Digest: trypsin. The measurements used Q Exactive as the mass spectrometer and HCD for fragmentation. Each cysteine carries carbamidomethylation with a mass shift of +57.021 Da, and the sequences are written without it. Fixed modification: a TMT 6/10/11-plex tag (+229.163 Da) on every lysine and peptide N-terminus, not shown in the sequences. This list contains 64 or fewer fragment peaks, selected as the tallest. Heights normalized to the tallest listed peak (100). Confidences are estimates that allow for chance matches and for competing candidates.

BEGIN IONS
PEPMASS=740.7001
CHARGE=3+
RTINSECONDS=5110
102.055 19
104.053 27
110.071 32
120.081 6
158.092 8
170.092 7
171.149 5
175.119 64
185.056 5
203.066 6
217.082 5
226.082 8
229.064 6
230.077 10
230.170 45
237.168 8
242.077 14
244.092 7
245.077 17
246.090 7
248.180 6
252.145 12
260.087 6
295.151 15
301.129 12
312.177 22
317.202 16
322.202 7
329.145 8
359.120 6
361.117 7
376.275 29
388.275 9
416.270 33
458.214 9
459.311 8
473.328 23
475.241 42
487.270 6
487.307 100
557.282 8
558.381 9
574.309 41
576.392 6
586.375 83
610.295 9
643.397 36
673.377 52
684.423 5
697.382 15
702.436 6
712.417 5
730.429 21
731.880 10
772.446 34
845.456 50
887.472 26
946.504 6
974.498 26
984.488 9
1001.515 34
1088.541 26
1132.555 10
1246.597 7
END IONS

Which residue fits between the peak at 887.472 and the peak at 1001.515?
With a residue mass of 114.043, asparagine (N) matches the gap of 114.043.

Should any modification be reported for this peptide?
No, none.

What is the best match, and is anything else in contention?
SVAVGSDENMNDVVVYHR (prob. 0.99)

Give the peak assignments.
{"175.119": "y1 +R", "312.177": "y2 +H", "475.241": "y3 +Y", "574.309": "y4 +V", "673.377": "y5 +V", "772.446": "y6 +V", "887.472": "y7 +D", "1001.515": "y8 +N", "1132.555": "y9 +M", "1246.597": "y10 +N", "317.202": "b1 +S", "416.270": "b2 +V", "487.307": "b3 +A", "586.375": "b4 +V", "643.397": "b5 +G", "730.429": "b6 +S", "845.456": "b7 +D", "974.498": "b8 +E", "1088.541": "b9 +N", "158.092": "y1-NH3", "295.151": "y2-NH3", "458.214": "y3-NH3", "557.282": "y4-NH3", "984.488": "y8-NH3", "712.417": "b6-H2O", "388.275": "a2", "459.311": "a3", "558.381": "a4", "702.436": "a6", "946.504": "a8", "185.056": "int. SD-H2O", "203.066": "int. SD", "217.082": "int. DE-CO", "226.082": "int. EN-H2O", "230.077": "int. ND", "242.077": "int. GSD-H2O", "244.092": "int. EN", "245.077": "int. DE", "246.090": "int. NM", "260.087": "int. GSD", "301.129": "int. YH", "329.145": "int. NDV", "359.120": "int. DEN", "361.117": "int. MND", "102.055": "imm E", "104.053": "imm M", "110.071": "imm H", "230.170": "intact tag"}

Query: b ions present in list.
b1, b2, b3, b4, b5, b6, b7, b8 and b9.

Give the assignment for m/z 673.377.
The peak at m/z 673.377 comes from y5, that is, the last 5 residues (VVYHR), charge 1+.